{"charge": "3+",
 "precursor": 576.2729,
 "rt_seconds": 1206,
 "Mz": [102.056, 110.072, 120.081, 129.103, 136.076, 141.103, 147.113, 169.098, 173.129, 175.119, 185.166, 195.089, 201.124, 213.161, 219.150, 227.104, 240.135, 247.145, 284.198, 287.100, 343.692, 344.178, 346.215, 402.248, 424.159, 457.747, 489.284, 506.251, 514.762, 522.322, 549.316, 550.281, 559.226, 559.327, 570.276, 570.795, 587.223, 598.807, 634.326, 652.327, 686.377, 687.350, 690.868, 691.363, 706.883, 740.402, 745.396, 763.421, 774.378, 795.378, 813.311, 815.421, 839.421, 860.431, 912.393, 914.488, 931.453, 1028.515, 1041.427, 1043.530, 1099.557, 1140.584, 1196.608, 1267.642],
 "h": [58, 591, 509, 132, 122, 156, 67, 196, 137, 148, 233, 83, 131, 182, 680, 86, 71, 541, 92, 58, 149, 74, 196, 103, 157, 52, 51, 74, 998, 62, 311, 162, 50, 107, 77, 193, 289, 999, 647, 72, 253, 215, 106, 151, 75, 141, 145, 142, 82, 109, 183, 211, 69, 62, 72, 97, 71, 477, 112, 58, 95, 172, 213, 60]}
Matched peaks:
102.056  imm E
110.072  imm H
120.081  imm F
136.076  imm Y
175.119  y1
195.089  b2
287.100  int(GND)
343.692  y5²⁺
402.248  y3
424.159  b4
457.747  y7²⁺
549.316  y4
559.226  a5
570.795  y9²⁺
587.223  b5
652.327  y10²⁺
686.377  y5
795.378  y13²⁺
815.421  y6
912.393  b8
914.488  y7
1041.427  b9
1043.530  y8
1140.584  y9
Suggested sequence: HGNDYPEVEHFVQR (prob. 0.99)
Calculated monoisotopic mass: 1725.7859 Da
Precursor mass error: +6.3 ppm
Share of listed intensity explained: 32%
Backbone bonds with an ion: 11 of 13

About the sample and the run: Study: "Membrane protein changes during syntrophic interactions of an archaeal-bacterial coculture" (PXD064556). The study's record names Nitratidesulfovibrio vulgaris str. Hildenborough and Methanococcus maripaludis S2. Experimental condition: material: whole cells; medium: CCMA medium, anaerobic, 37 °C; time: stationary phase. Digestion: trypsin. MS/MS on Orbitrap Exploris 480, fragmentation by HCD.